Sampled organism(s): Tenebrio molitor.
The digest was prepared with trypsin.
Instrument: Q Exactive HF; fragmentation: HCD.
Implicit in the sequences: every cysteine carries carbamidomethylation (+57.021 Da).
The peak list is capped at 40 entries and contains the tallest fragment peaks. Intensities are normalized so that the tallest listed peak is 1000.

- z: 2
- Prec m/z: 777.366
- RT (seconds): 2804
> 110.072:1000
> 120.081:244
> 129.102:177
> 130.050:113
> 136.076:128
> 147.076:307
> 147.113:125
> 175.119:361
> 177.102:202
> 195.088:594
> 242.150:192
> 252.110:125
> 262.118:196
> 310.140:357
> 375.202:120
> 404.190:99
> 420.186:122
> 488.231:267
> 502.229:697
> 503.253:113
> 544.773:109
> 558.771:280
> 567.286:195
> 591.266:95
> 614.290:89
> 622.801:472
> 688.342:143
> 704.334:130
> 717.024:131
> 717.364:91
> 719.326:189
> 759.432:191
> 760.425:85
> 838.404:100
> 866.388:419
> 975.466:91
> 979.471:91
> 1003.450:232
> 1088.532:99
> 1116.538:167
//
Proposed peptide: HGGPNQQFHLQYQ
Chance of being right: 99%
Runners-up: none
PTMs: none
Theoretical neutral mass: 1552.7171 Da
Intensity explained: 69%
Cleavages seen: 9 of 12
Precursor neutral mass: 1552.717 Da
Order not shown by the fragments: H1-G2, P4-Q6
Fragment annotation: 110.072 -> immonium H | 120.081 -> immonium F | 130.050 -> y1-NH3 | 136.076 -> immonium Y | 147.076 -> y1 | 195.088 -> b2 | 242.150 -> int(LQ) | 252.110 -> b3 | 310.140 -> y2 | 404.190 -> int(QQF) | 420.186 -> y3-H2O | 502.229 -> b9(2+) | 558.771 -> b10(2+) | 591.266 -> b6 | 614.290 -> b11-NH3(2+) | 622.801 -> b11(2+) | 688.342 -> y5 | 704.334 -> b12(2+) | 719.326 -> b7 | 866.388 -> b8 | 1003.450 -> b9 | 1116.538 -> b10